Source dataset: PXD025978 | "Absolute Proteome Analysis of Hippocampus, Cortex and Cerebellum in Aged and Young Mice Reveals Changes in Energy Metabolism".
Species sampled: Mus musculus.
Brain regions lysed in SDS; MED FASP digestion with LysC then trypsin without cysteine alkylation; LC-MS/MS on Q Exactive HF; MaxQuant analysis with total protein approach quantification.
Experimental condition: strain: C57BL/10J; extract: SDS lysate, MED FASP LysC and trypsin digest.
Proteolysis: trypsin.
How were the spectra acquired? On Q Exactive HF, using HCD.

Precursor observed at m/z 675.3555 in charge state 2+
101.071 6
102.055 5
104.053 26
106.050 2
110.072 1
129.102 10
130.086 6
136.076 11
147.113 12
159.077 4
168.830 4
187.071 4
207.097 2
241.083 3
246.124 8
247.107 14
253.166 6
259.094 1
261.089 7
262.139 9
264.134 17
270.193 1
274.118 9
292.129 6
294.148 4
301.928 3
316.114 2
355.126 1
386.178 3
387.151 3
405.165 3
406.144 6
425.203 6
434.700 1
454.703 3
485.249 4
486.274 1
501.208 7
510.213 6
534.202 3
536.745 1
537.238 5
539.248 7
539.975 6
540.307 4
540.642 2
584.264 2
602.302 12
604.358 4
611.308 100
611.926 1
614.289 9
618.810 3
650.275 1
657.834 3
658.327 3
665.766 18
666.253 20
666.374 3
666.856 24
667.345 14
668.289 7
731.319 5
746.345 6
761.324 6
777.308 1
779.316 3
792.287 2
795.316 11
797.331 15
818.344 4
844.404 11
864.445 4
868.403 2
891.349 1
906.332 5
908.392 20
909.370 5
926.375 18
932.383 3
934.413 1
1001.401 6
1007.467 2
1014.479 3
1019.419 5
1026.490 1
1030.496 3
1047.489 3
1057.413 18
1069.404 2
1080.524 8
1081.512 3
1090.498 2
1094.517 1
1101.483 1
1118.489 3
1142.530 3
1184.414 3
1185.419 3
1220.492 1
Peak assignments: 147.113 y1, 604.358 y5, 864.445 y7, 1080.524 y9, 618.810 y10(2+), 270.193 b2, 486.274 b4, 746.345 b6, 934.413 b8, 1047.489 b9, 602.302 b10(2+), 129.102 y1-H2O, 130.086 y1-NH3, 253.166 b2-NH3, 102.055 E immonium, 104.053 M immonium
First choice: LRSEMEMGLRK (highly likely)
Molecular formula: C55H100N18O17S2
Monoisotopic mass: 1348.6955 Da
Bonds covered: 7 of 10
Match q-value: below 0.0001
From protein: Hexokinase-1 (Hk1, P17710)
Precursor neutral mass: 1348.696 Da
Residues whose order the peaks leave open: S3-E4, M5-E6, M7-G8
Probably mixed in: NRDVEM(ox)GNSVIEENEM(ox)K/3 at m/z 675.97, with 294.148 y2, 386.178 b3, 485.249 b4, 537.238 y4, 614.289 b5, 761.324 b6, 795.316 y6, 818.344 b7, 932.383 b8, 1007.467 y8, 1019.419 b9, 1118.489 b10